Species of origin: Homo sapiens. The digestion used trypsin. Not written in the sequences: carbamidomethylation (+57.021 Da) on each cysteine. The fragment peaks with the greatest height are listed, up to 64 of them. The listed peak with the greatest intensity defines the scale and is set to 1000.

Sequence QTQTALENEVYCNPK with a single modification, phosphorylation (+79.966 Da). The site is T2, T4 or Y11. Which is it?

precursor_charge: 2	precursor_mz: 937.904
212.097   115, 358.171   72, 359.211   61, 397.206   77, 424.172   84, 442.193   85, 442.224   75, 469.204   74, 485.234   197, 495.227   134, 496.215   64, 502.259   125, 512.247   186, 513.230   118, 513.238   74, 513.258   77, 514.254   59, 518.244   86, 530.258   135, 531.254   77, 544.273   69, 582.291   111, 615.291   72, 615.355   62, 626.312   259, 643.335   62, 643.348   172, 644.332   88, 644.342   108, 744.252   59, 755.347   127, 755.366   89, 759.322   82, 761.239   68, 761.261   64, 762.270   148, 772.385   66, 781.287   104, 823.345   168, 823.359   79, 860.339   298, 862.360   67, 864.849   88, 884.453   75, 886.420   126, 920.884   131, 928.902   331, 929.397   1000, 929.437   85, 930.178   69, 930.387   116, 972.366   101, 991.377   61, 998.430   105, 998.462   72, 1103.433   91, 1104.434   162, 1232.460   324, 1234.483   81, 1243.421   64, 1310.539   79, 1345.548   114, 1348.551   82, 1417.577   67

The site of modification is Y11; the peptide is QTQTALENEVY[Phospho]CNPK. Take b5 at 530.258, y6 at 860.339 and y9 at 1232.460: this evidence fits Y11 and not T4. Evidence: y13^2 at 823.345, y6 at 860.339 and y9 at 1232.460. Fits Y11. Does not fit T2.

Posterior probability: 99%
What each peak is: 929.397 [precursor-NH3^2]; 928.902 [precursor-H2O^2]; 1232.460 [y9]; 860.339 [y6]; 626.312 [b6-NH3]; 512.247 [b5-H2O]; 823.345 [y13^2]; 530.258 [b5]; 886.420 [b8]; 502.259 [a5]; 513.230 [b5-NH3]; 1345.548 [y10]; 998.430 [b9-NH3]; 972.366 [y7-NH3]; 1103.433 [y8]; 755.366 [b7-NH3]; 518.244 [y4]; 442.193 [b4-NH3]; 759.322 [y12^2]; 358.171 [b3]; 772.385 [b7]; 761.261 [y5]; 643.335 [b6]; 744.252 [y5-NH3]